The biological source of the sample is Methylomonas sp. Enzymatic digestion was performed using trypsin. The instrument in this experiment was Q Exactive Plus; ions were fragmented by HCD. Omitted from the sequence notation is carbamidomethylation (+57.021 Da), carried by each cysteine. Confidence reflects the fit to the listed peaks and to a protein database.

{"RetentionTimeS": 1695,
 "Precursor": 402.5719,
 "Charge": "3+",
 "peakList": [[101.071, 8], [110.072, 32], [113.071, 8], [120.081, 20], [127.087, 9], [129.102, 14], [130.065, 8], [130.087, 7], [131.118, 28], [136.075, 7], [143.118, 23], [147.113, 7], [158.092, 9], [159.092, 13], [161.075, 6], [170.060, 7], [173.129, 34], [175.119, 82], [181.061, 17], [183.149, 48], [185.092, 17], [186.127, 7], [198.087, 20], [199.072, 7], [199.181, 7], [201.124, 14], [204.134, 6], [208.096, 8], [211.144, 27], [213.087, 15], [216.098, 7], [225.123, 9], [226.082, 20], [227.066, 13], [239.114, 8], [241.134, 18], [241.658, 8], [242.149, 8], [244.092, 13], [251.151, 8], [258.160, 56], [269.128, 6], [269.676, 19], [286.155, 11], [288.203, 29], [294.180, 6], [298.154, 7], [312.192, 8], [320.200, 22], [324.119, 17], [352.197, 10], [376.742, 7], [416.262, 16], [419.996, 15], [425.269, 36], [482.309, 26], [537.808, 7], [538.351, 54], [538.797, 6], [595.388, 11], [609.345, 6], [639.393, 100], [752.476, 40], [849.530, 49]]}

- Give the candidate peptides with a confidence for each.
  IQDPLTHLIR
Match confidence: 0.99

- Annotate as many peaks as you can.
  imm(Q) = 101.071 | imm(H) = 110.072 | y1-17 = 158.092 | y1 = 175.119 | internal-PL-28 = 183.149 | internal-DP-28 = 185.092 | internal-PL = 211.144 | internal-DP = 213.087 | internal-QD-28 = 216.098 | b2-17 = 225.123 | internal-TH = 239.114 | b2 = 242.149 | internal-QD = 244.092 | internal-HL = 251.151 | y4^2 = 269.676 | y2 = 288.203 | internal-PLT-18 = 294.180 | internal-PLT = 312.192 | y5^2 = 320.200 | internal-LTH = 352.197 | y6^2 = 376.742 | y7-18^2 = 416.262 | y7^2 = 425.269 | y9-18^2 = 537.808 | y4 = 538.351 | y5 = 639.393 | y6 = 752.476 | y7 = 849.530

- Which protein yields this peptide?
  Chemotaxis protein CheA (A1356_13745, A0AA91DBK6, Methylomonas koyamae), residues 446 to 455.